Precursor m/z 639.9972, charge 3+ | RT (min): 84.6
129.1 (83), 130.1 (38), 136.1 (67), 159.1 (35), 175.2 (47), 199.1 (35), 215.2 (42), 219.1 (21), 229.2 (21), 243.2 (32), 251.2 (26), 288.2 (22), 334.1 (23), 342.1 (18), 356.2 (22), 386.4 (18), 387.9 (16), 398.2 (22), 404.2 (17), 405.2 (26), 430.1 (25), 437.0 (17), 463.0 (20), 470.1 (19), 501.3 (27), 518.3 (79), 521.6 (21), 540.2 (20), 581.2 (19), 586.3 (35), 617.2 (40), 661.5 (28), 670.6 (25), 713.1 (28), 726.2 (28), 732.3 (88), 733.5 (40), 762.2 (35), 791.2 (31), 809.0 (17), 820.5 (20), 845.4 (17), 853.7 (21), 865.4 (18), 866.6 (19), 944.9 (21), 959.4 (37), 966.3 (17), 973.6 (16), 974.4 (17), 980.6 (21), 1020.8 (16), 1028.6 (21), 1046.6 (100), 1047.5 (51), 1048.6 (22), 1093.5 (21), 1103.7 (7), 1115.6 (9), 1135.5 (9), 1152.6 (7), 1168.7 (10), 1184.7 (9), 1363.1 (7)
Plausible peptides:
#1 LELSDNSISGGLDVLTER (very high, 99%)
Modifications: none
Precursor mass error: +0.3 ppm
Explained intensity: 38%
Measured neutral mass: 1916.970 Da
Peaks accounted for: y1 = 175.2, a2 = 215.2, b2 = 243.2, b3 = 356.2, y3 = 405.2, y4-NH3 = 501.3, y4 = 518.3, b5-H2O = 540.2, y5 = 617.2, y6 = 732.3, y6 13C = 733.5, y7 = 845.4, b9 or y9 = 959.4, y10 = 1046.6, y10 13C = 1047.5

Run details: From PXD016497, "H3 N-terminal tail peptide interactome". Sample from Xenopus laevis. Sample conditions: material: egg extract; extract: biotinylated H3.3 N-terminal tail peptide pull-down, streptavidin beads. Proteolytic enzyme: trypsin. Spectra were recorded on Orbitrap Fusion using HCD fragmentation. Fragment tolerance: 0.5 m/z.